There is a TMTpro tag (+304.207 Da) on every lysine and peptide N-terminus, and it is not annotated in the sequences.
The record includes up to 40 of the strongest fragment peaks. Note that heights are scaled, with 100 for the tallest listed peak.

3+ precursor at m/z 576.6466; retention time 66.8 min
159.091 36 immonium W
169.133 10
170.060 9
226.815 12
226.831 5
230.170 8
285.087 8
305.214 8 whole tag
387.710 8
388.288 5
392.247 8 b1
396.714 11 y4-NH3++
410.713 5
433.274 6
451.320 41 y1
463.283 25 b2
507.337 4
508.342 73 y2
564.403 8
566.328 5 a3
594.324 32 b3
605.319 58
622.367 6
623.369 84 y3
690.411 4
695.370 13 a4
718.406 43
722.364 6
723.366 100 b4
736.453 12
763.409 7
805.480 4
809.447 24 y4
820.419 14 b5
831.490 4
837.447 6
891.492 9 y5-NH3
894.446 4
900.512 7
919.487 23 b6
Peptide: SAMEPVWN[Deamidated]GK (confident)
Calculated monoisotopic mass: 1726.9209 Da
Matched intensity: 67%
Cleavages seen: 9 of 9
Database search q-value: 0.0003
Residues the ladder does not order: none

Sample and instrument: Proteins were cut into peptides with trypsin. Spectrometer: Orbitrap Fusion Lumos.